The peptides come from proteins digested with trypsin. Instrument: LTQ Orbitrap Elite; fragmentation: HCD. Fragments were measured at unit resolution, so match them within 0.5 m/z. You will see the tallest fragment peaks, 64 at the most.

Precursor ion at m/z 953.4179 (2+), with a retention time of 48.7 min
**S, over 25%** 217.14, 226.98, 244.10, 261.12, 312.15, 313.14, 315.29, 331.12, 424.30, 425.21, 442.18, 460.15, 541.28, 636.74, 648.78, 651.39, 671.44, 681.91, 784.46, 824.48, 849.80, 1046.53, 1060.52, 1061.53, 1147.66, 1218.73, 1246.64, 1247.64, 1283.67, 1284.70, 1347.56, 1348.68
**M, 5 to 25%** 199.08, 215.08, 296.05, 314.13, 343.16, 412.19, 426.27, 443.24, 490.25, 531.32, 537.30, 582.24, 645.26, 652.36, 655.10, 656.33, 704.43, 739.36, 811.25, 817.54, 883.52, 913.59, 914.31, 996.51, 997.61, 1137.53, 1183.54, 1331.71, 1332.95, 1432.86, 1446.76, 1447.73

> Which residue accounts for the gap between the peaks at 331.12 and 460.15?
Spacing 129.03 -> glutamate (E), residue mass 129.04.

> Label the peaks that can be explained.
226.98 b2-NH3 | 244.10 b2 | 261.12 y2 | 313.14 b3-H2O | 331.12 b3 | 424.30 y3 | 425.21 y3 M+1 | 442.18 b4-H2O | 460.15 b4 | 537.30 y4 | 541.28 b5-H2O | 651.39 y5 | 1060.52 y8 | 1246.64 y9 | 1247.64 y9 M+1 | 1347.56 y10 | 1348.68 y10 M+1 | 1446.76 y11

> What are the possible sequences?
DQSEVTWFM[Oxidation]DNIYNK (prob. 99%)